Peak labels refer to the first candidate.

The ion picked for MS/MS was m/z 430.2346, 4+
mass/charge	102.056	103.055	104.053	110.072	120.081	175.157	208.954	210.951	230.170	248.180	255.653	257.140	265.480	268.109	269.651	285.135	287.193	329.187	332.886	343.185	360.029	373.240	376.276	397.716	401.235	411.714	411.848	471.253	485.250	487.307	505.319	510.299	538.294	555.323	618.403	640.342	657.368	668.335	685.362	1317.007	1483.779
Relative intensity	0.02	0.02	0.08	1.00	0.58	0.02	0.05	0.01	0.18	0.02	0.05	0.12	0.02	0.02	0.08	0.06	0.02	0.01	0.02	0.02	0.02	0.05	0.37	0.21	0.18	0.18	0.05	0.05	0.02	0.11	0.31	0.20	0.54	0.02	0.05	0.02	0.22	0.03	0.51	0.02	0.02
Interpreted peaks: 110.072: immonium H; 120.081: immonium F; 538.294: b3; 685.362: b4; 376.276: y1; 505.319: y2; 657.368: a4; 510.299: a3; 401.235: b2; 230.170: tag ion; 411.714: b5²⁺; 257.140: internal-HF-CO; 487.307: y2-H2O; 104.053: immonium M; 269.651: b3²⁺; 285.135: internal-HF; 373.240: a2; 618.403: y3; 668.335: b4-NH3; 343.185: b4²⁺; 485.250: b6²⁺; 102.056: immonium E; 287.193: b1
Assignment: [+229.1629]-GNHFHFMIEK[+229.1629]
Probability correct: 99%
Mods: a TMT 6/10/11-plex tag on the N-terminus and a TMT 6/10/11-plex tag on K10
Molecular formula: C74[13C]8H122N18[15N]2O18S
Share of listed intensity explained: 88%
Backbone bonds with an ion: 9 of 9
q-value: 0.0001
Precursor neutral mass: 1716.909 Da

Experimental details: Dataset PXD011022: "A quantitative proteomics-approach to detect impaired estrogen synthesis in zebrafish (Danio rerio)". organism=Danio rerio. Experimental condition: material: liver; time: 21 days exposure. The sample was digested using trypsin. Acquisition was done on Q Exactive.